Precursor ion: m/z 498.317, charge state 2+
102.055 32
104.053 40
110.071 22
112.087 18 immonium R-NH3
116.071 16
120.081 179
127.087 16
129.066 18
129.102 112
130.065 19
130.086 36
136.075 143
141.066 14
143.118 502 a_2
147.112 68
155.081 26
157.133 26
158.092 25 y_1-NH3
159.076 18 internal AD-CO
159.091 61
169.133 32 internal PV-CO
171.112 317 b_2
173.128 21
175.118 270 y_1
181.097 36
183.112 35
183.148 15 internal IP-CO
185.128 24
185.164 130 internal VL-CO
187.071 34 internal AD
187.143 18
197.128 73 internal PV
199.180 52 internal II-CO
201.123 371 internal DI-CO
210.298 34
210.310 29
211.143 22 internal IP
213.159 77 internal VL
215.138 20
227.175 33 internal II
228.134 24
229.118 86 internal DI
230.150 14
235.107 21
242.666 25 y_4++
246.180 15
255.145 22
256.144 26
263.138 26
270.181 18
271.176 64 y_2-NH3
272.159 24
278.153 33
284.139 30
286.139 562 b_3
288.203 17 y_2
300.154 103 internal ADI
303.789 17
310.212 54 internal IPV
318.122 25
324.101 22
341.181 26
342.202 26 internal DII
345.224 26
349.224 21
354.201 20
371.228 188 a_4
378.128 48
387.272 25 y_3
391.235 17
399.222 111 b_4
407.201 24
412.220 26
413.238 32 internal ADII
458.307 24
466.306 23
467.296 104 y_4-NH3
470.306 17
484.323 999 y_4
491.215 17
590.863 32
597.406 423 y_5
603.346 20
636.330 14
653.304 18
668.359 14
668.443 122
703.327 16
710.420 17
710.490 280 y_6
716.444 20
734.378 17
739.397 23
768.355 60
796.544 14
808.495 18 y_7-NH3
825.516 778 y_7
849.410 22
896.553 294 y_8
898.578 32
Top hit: VADIIPVLR, 99%
Modified residues: none
Monoisotopic mass: 994.6175 Da
Share of listed intensity explained: 75%
Backbone bonds with an ion: 8 of 8
Protein: Acetolactate synthase-like protein (LOC116300895, A0A6P8IG63)
Precursor neutral mass: 994.619 Da

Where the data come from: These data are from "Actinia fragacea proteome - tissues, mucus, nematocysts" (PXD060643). Taxon: Actinia fragacea. Recorded for this sample: material: nematocysts; extract: SDT buffer protein extract, trypsin digest. Proteins were cut into peptides with trypsin. Instrument used: Q Exactive HF.